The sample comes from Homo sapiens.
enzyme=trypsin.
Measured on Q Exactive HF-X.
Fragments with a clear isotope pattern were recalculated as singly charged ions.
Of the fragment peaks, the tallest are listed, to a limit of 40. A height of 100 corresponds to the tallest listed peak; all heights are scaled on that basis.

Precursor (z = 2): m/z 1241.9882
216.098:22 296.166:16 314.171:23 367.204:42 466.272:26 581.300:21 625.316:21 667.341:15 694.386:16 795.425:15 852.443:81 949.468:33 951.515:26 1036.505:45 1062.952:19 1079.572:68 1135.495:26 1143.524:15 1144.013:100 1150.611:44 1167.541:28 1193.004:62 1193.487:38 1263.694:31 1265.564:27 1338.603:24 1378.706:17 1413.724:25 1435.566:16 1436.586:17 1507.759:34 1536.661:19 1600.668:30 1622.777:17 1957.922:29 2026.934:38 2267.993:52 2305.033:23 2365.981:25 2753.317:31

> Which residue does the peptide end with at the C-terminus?
Arginine, i.e. R.

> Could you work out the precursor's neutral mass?
With 1.00728 as the proton mass, (m/z − 1.00728) × 2 = 2481.962 Da.

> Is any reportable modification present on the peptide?
Yes, the following: phosphorylation on S3, phosphorylation on S5 and a heavy SILAC label on R22.

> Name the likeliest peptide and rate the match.
MES[+79.9663]HS[+79.9663]EDEDLAGAVGGLGWNSR[+6.0201]
P(correct): 99%

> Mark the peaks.
852.443,y8
1079.572,y11
1193.004,parent-H3PO4^2
1150.611,y12
1507.759,y15
1263.694,y13
1957.922,y19-H3PO4
951.515,y9
625.316,y5
1062.952,y20-H3PO4^2
1378.706,y14
1622.777,y16
795.425,y7

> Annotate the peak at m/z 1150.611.
Ion y12 is the peak at m/z 1150.611: the last 12 residues (AGAVGGLGWNSR), charge 1+.

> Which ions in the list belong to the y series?
y5, y7, y8, y9, y11, y12, y13, y14, y15 and y16.

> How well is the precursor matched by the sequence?
The error is +0.6 ppm, given a calculated m/z of 1241.9875.

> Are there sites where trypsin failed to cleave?
No site was missed.